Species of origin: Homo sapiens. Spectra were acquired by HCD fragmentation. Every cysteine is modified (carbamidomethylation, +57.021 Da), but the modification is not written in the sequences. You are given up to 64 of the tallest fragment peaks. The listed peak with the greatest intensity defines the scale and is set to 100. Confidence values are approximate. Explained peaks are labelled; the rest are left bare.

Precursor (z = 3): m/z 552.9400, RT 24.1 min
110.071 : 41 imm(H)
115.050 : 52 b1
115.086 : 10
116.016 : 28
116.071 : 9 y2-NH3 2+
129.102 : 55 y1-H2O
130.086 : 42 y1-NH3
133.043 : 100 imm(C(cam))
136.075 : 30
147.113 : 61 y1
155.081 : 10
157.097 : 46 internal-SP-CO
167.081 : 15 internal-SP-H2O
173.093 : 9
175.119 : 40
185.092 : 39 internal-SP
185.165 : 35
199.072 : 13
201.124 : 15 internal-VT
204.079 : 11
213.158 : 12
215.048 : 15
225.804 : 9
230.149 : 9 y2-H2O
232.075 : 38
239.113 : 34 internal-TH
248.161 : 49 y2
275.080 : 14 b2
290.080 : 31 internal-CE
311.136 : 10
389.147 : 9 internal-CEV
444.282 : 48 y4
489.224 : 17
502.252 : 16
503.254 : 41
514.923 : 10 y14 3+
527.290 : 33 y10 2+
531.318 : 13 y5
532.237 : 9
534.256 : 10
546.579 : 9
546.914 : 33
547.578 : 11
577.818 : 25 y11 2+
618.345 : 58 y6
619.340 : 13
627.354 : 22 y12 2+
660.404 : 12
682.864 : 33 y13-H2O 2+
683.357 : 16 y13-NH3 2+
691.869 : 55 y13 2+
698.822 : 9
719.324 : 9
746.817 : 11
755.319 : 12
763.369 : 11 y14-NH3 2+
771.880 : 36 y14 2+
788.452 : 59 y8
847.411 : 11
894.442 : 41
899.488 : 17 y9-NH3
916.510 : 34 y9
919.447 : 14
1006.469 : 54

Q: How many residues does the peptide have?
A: 15 residues in total.

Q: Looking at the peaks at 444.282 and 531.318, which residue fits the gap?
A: A difference of 87.036 is observed; it matches serine (S), residue mass 87.032.

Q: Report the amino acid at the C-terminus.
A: It is lysine (K).

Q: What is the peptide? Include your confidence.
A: [Carbamyl]-ACEVTHQGLSSPVTK (confidence 0.99)